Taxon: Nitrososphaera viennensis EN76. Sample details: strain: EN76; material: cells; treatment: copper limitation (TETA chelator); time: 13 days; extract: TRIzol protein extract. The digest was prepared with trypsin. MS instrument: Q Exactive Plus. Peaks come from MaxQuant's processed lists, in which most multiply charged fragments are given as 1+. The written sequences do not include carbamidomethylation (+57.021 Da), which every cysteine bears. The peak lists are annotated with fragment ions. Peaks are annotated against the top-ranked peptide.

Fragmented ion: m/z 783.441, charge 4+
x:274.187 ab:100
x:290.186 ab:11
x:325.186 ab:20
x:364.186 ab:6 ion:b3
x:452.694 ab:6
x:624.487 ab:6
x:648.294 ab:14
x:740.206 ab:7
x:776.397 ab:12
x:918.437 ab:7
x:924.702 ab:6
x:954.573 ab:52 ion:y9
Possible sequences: {"TVYSLLYGLANYRVDVHLVSPPSLAVRK": 0.60, "none of these": 0.40}
Observed mass: 3129.735 Da